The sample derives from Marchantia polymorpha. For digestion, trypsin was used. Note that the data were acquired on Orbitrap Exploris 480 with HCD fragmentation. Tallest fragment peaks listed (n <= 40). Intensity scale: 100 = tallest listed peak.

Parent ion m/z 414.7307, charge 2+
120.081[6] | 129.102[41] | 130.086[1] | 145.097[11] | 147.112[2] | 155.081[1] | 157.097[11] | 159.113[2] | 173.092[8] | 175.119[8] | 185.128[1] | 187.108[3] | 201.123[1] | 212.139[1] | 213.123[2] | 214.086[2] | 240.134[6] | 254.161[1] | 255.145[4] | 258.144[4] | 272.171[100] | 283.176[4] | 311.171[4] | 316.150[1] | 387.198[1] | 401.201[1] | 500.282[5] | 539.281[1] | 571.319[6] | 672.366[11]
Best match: GVTALDPR
Est. probability: 99%
Elemental formula: C35H61N11O12
Monoisotopic mass: 827.4501 Da
Precursor mass error: -3.9 ppm
Backbone bonds with an ion: 6 of 7
From protein: Phosphoribulokinase (AXG93_4225s1160, A0A176WTE0)
Taxon: Marchantia polymorpha
Measured neutral mass: 827.447 Da
Stretches of unproven order: G1-V2
Interpreted peaks: 272.171 -> y2, 129.102 -> a2, 672.366 -> y6, 157.097 -> b2, 145.097 -> int. TA-CO, 175.119 -> y1, 173.092 -> int. TA, 240.134 -> b3-H2O, 571.319 -> y5, 500.282 -> y4, 255.145 -> y2-NH3, 311.171 -> b4-H2O, 258.144 -> b3, 539.281 -> b6-H2O, 387.198 -> y3, 155.081 -> int. TA-H2O, 254.161 -> y2-H2O, 185.128 -> int. AL, 401.201 -> int. TALD, 201.123 -> int. VT